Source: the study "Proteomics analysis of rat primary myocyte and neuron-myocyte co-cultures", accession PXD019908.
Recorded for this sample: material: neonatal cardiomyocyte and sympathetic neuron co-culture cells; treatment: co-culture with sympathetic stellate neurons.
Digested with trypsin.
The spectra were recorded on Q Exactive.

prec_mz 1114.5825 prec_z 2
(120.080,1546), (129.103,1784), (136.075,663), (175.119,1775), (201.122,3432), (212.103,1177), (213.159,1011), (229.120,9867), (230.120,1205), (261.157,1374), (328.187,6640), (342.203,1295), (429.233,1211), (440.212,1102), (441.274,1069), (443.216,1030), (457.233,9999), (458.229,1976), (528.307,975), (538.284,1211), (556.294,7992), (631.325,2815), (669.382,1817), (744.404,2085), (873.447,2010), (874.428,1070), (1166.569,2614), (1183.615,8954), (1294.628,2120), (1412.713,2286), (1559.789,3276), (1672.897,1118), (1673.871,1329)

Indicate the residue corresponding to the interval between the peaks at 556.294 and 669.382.
Gap: 113.088 | Match: leucine or isoleucine (L/I) | Residue mass: 113.084

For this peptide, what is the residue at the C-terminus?
Lysine (K).

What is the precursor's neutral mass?
In daltons, 2227.150, from (m/z − 1.00728) × 2.

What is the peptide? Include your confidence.
DIVEVLFTQPNVELNQQNK
Certainty: 99%
Other possibilities: n/a

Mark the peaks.
120.080 imm(F) | 129.103 y1-H2O | 201.122 a2 | 212.103 int PN | 213.159 int IV | 229.120 b2 | 261.157 y2 | 328.187 b3 | 342.203 int IVE | 441.274 int IVEV | 457.233 b4 | 528.307 a5 | 538.284 b5-H2O | 556.294 b5 | 631.325 y5 | 669.382 b6 | 744.404 y6 | 873.447 y7 | 1166.569 y10-NH3 | 1183.615 y10 | 1294.628 y11-NH3 | 1412.713 y12 | 1559.789 y13 | 1672.897 y14

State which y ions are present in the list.
y2, y5, y6, y7, y10, y12, y13 and y14.